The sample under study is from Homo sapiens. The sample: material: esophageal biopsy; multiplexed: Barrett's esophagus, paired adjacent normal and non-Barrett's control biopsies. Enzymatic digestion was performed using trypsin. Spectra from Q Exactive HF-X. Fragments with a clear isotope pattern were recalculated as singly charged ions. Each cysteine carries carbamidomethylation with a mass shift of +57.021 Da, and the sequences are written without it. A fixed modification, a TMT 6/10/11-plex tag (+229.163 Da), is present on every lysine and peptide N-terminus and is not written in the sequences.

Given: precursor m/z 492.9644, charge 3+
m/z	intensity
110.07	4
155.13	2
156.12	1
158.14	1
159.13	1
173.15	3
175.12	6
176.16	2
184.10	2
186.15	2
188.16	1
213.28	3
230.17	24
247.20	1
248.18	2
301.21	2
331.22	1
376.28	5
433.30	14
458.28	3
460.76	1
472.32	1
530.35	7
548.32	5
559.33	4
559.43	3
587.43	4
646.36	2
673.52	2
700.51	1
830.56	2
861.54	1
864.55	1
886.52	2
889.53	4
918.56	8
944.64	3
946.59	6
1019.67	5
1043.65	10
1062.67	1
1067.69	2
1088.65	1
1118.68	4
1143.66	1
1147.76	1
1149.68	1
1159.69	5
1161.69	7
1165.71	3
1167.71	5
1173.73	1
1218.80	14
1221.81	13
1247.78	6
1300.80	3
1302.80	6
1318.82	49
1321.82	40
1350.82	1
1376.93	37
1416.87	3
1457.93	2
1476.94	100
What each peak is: y(1) = 175.12; whole tag = 230.17; b(1) = 331.22; b(3) = 559.33; b(4) = 646.36; y(6) = 918.56; b(7) = 1173.73
Rank 1: TLDSVAKER (probable)
Theoretical neutral mass: 1475.8713 Da; Bond coverage: 5 of 8; From protein: Prelamin-A/C (LMNA, P02545); Residues whose order the peaks leave open: L2-D3, V5-K7